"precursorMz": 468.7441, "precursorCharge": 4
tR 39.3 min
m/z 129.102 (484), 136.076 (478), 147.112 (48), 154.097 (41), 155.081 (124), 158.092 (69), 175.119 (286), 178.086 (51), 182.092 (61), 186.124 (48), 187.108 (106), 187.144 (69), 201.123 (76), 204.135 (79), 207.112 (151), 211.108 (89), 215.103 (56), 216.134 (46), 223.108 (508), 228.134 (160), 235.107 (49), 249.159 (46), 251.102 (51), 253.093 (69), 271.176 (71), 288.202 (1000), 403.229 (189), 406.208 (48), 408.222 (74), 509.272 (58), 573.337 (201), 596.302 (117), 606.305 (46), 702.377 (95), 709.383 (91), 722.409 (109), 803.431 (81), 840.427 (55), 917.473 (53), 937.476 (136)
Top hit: VQAYLKDHNTEGLDIR [0.99]
Modified residues: none; Chemical formula: C81H130N24O27; Precursor error: -3.4 ppm; Backbone bonds with an ion: 8 of 15; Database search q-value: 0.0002; Measured neutral mass: 1870.947 Da; Stretches of unproven order: V1-Q2, A3-H8, G12-L13
Peak annotations:
m/z 129.102 (484) [?], 136.076 (478) [imm(Y)], 147.112 (48) [?], 154.097 (41) [?], 155.081 (124) [?], 158.092 (69) [y1-NH3+], 175.119 (286) [y1+], 178.086 (51) [?], 182.092 (61) [?], 186.124 (48) [?], 187.108 (106) [?], 187.144 (69) [?], 201.123 (76) [?], 204.135 (79) [?], 207.112 (151) [internal AY-CO], 211.108 (89) [b2-NH3+], 215.103 (56) [?], 216.134 (46) [?], 223.108 (508) [?], 228.134 (160) [b2+], 235.107 (49) [internal AY], 249.159 (46) [?], 251.102 (51) [?], 253.093 (69) [internal DH], 271.176 (71) [a3+], 288.202 (1000) [y2+], 403.229 (189) [y3+], 406.208 (48) [?], 408.222 (74) [?], 509.272 (58) [?], 573.337 (201) [y5+], 596.302 (117) [?], 606.305 (46) [?], 702.377 (95) [y6+], 709.383 (91) [?], 722.409 (109) [?], 803.431 (81) [y7+], 840.427 (55) [b15-H2O++], 917.473 (53) [y8+], 937.476 (136) [?]

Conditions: Proteins were subjected to digestion with trypsin. Instrument and fragmentation method: Q Exactive, HCD.